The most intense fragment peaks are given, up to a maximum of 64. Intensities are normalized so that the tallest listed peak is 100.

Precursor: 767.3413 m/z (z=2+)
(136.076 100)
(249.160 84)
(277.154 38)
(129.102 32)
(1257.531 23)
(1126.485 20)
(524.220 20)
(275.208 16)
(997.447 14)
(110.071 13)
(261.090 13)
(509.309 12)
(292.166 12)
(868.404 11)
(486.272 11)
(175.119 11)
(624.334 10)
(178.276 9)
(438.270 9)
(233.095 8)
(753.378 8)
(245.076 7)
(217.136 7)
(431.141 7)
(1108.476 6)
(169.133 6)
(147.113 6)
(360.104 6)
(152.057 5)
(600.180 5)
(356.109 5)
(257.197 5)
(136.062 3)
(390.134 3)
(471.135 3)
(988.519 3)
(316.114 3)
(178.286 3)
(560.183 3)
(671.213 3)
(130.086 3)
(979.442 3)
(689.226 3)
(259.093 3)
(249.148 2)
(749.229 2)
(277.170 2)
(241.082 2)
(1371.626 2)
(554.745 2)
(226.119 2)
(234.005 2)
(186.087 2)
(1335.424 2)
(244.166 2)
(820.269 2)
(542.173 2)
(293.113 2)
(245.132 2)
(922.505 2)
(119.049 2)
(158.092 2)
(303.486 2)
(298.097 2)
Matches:
* YLMEEDEDAYKK | 99%
PTMs: none
Molecular formula: C67H100N14O25S
Monoisotopic mass: 1532.6705 Da
Precursor error: -1.6 ppm
Explained intensity: 77%
From protein: Large ribosomal subunit protein uL18 (Rpl5, P47962)
Residues whose order the peaks leave open: Y1-L2
Matched peaks: {"136.076": "imm(Y)", "249.160": "a2+", "277.154": "b2+", "129.102": "y1-H2O+", "1257.531": "y10+", "1126.485": "y9+", "275.208": "y2+", "997.447": "y8+", "261.090": "internal ME", "509.309": "y4+", "292.166": "internal YK", "868.404": "y7+", "624.334": "y5+", "438.270": "y3+", "233.095": "internal ME-CO", "753.378": "y6+", "245.076": "internal ED", "217.136": "internal LM-CO", "431.141": "internal DEDA", "1108.476": "y9-H2O+", "147.113": "y1+", "360.104": "internal DED", "257.197": "y2-H2O+", "390.134": "internal MEE", "316.114": "internal EDA", "130.086": "y1-NH3+", "979.442": "y8-H2O+", "259.093": "internal EE", "241.082": "internal EE-H2O", "554.745": "y9-H2O++", "245.132": "internal LM"}

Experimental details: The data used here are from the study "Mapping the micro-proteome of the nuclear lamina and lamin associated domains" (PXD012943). The biological material was derived from Mus musculus. Nuclei isolated, lysed in urea, trypsin digested, biotinylated peptides enriched with anti-biotin antibody (BioSITe), C18 desalted; nanoLC-MS/MS on Orbitrap Fusion Lumos, 95 min gradient, HCD. Proteolysis: trypsin. Fragmentation used: HCD.